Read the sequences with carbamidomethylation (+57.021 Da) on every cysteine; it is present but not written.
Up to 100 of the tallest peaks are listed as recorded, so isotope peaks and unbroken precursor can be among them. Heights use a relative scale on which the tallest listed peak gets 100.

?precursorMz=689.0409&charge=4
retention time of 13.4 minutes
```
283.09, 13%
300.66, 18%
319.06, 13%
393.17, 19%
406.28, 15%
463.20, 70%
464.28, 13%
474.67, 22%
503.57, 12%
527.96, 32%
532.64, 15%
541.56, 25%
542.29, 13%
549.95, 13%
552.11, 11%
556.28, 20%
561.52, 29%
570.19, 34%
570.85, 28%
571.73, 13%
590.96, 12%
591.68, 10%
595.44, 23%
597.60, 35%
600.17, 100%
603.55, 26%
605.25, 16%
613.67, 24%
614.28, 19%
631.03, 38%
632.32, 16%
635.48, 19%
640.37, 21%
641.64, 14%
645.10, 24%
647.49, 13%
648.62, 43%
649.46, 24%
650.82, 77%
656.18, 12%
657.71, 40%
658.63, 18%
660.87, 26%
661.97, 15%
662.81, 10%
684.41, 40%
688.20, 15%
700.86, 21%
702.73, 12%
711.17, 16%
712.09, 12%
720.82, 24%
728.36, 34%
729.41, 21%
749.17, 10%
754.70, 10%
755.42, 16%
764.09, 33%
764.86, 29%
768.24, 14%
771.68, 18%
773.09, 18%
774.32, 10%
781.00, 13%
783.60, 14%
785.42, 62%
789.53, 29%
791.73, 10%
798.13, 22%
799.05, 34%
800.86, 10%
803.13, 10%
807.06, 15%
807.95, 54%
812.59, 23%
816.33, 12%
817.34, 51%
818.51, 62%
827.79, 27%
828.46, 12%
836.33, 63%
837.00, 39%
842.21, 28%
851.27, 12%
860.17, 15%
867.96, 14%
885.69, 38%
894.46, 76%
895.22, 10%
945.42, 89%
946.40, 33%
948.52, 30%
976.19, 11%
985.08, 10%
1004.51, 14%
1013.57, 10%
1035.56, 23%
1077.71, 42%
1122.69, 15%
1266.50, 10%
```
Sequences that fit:
  [+27.9949]-SGQSSRGEQHGSSSGSSSSYGQHGSGSR (likely)
Neutral mass: 2752.134 Da
Assigned peaks:
y6: 600.17
b9: 945.42
y5: 463.20
y18^2: 836.33
y8: 785.42
y25^3: 818.51
y17^2: 807.95
b8: 817.34
b22^2: 1077.71
b11^2: 570.19
y7: 728.36
b9 13C: 946.40
y9: 948.52
y10: 1035.56
b14^2: 700.86
b16^2: 773.09
y4: 406.28
y5 13C: 464.28
y3: 319.06
b3-H2O: 283.09
b17^2: 816.33
b20^2: 985.08
b21^2: 1013.57

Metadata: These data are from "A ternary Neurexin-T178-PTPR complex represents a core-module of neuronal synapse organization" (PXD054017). The study covers Mus musculus and Rattus norvegicus. Peptides were produced with trypsin as the protease. Fragment masses are of low resolution, good to about 0.5 m/z.